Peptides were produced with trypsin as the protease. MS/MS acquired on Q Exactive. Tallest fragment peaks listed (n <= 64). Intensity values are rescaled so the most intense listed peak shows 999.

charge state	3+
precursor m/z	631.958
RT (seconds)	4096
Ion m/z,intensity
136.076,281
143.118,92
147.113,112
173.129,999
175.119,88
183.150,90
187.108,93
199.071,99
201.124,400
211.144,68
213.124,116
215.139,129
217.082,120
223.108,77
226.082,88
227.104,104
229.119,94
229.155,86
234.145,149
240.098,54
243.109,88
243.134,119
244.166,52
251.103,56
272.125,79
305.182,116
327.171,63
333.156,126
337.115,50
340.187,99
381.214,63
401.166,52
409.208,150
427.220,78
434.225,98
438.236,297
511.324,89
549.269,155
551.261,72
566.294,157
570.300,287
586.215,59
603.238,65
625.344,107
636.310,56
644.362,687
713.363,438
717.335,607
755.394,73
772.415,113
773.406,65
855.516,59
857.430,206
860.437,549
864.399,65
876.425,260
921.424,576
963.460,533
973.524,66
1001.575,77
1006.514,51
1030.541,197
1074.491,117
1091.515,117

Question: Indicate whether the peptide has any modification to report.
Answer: None to report.

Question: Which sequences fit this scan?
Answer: SLSGSENQQSYFQGFSK, 99%

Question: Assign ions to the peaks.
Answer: 147.113 y1, 234.145 y2, 381.214 y3, 438.236 y4, 566.294 y5, 713.363 y6, 876.425 y7, 963.460 y8, 1091.515 y9, 201.124 b2, 549.269 y5-NH3, 1074.491 y9-NH3, 327.171 b4-H2O, 173.129 a2, 333.156 int FQG, 136.076 imm(Y)

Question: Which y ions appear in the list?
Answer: y1, y2, y3, y4, y5, y6, y7, y8 and y9.

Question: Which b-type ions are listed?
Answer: b2.